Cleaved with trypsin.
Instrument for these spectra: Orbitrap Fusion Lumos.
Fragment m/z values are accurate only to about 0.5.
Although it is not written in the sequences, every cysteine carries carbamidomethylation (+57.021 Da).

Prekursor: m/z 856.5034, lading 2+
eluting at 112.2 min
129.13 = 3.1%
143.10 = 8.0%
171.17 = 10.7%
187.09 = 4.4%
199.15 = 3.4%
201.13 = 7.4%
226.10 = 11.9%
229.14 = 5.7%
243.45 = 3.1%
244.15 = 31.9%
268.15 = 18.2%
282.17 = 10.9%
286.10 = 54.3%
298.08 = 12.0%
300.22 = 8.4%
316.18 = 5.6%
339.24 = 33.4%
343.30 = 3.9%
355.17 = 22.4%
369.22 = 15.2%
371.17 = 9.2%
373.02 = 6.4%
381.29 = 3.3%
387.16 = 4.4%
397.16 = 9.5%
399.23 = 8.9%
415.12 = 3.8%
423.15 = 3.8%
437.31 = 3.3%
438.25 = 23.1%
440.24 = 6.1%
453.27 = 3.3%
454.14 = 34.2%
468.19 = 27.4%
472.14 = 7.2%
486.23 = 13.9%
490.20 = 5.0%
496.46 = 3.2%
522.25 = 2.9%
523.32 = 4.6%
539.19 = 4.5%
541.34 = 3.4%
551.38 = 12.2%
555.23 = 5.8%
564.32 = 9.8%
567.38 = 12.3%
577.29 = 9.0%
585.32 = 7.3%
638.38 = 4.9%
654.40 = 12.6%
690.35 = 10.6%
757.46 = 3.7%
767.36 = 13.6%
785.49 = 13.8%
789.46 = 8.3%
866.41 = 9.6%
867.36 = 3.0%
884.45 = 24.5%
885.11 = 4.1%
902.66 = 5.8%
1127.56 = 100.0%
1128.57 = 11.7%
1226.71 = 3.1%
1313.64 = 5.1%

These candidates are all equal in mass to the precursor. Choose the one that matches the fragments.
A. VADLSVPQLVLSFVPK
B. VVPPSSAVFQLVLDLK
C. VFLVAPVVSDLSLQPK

The answer is A. Looking at matched b and y ions, we get 16 for A, 5 for B and 1 for C.

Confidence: 99%
Peak assignments: y2 (244.15), y3 (343.30), y4 (490.20), y5 (577.29), y6 (690.35), y7 (789.46), y8 (902.66), y10 (1127.56), y10++ (564.32), y11 (1226.71), y12 (1313.64), b2 (171.17), b3 (286.10), b4 (399.23), b5 (486.23), b6 (585.32), y1-H2O (129.13), y2-H2O (226.10), y8-H2O (884.45), b3-H2O (268.15), b4-H2O (381.29), b5-H2O (468.19), b6-H2O (567.38), a2 (143.10), a4 (371.17), a7 (654.40), y10 isotope (1128.57)